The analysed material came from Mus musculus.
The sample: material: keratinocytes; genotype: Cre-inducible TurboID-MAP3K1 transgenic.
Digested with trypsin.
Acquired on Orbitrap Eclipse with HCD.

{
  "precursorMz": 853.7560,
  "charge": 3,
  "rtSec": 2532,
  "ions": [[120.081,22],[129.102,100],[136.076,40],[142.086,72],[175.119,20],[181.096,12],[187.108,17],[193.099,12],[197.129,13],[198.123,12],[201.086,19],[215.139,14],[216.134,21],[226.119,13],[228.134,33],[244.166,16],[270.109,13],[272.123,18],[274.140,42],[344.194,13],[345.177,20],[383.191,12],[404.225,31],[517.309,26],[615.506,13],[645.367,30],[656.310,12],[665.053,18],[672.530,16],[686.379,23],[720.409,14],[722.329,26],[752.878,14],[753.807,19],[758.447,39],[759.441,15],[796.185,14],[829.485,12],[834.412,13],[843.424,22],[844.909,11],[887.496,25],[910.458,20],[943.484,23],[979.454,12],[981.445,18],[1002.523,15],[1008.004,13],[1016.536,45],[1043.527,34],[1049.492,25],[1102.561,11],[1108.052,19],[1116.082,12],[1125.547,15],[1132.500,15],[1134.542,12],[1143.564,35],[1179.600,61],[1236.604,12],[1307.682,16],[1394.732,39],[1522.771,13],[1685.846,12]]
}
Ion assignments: 175.119 y1 +R | 404.225 y4 +TAG | 517.309 y5 +I | 645.367 y6 +Q | 758.447 y7 +L | 887.496 y8 +E | 1016.536 y9 +E | 1179.600 y10 +Y | 1307.682 y11 +K | 1394.732 y12 +S | 1522.771 y13 +Q | 1685.846 y14 +Y | 843.424 y14++ | 943.484 y16++ +SL | 1008.004 y17++ +E | 1043.527 y18++ +A | 1108.052 y19++ +E | 1143.564 y20++ +A | 1236.604 y21++ +K[Carboxymethyl] | 274.140 b2 +SK[Carboxymethyl] | 345.177 b3 +A | 834.412 y14-H2O++ | 197.129 internal-IT-H2O | 198.123 internal-SK-H2O | 201.086 internal-AE | 215.139 internal-IT | 216.134 internal-SK | 272.123 internal-AEA | 344.194 internal-QSK | 136.076 Y immonium
Candidate peptides:
- SK[Carboxymethyl]AEAESLYQSKYEELQITAGR (70%)
Precursor neutral mass: 2558.246 Da